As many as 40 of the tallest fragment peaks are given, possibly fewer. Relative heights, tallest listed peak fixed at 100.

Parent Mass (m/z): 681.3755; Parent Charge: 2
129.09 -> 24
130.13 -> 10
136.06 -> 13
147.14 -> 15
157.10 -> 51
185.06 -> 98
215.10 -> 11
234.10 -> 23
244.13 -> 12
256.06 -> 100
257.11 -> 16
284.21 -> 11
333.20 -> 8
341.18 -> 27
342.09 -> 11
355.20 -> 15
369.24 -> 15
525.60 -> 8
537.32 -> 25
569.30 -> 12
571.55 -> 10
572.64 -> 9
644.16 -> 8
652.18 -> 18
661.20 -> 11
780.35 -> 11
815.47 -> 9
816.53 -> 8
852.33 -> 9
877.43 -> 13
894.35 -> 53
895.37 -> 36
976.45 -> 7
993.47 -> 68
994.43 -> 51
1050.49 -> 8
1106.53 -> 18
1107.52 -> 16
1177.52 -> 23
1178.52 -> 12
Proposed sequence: LAAIVNQDGFVSK - 99%
Elemental formula: C61H100N16O19
Mass error: +1.0 ppm
Backbone bonds with an ion: 10 of 12
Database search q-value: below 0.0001
Protein match: Pre-mRNA-splicing factor SYF1 (xab2.L, A0JPH9)
Position in protein: 191-203
Protein's organism: Xenopus laevis
Measured neutral mass: 1360.736 Da
Order taken from the database: L1-A2, G9-F10
Assigned peaks:
129.09 -> 24 [y1-18]
130.13 -> 10 [unknown]
136.06 -> 13 [unknown]
147.14 -> 15 [y1]
157.10 -> 51 [a2]
185.06 -> 98 [b2]
215.10 -> 11 [unknown]
234.10 -> 23 [y2]
244.13 -> 12 [unknown]
256.06 -> 100 [b3]
257.11 -> 16 [unknown]
284.21 -> 11 [unknown]
333.20 -> 8 [y3]
341.18 -> 27 [a4]
342.09 -> 11 [unknown]
355.20 -> 15 [unknown]
369.24 -> 15 [b4]
525.60 -> 8 [unknown]
537.32 -> 25 [y5]
569.30 -> 12 [unknown]
571.55 -> 10 [unknown]
572.64 -> 9 [unknown]
644.16 -> 8 [unknown]
652.18 -> 18 [y6]
661.20 -> 11 [unknown]
780.35 -> 11 [y7]
815.47 -> 9 [unknown]
816.53 -> 8 [unknown]
852.33 -> 9 [unknown]
877.43 -> 13 [y8-17]
894.35 -> 53 [y8]
895.37 -> 36 [y8 isotope]
976.45 -> 7 [y9-17]
993.47 -> 68 [y9]
994.43 -> 51 [y9 isotope]
1050.49 -> 8 [unknown]
1106.53 -> 18 [y10]
1107.52 -> 16 [unknown]
1177.52 -> 23 [y11]
1178.52 -> 12 [y11 isotope]

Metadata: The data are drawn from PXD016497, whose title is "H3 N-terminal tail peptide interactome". Biological source: Xenopus laevis. Conditions of this sample: material: egg extract; extract: biotinylated H3.3 N-terminal tail peptide pull-down, streptavidin beads. Proteolysis was carried out with trypsin. Data were collected with HCD fragmentation on Orbitrap Fusion. MS2 resolution: low (0.5 m/z tolerance).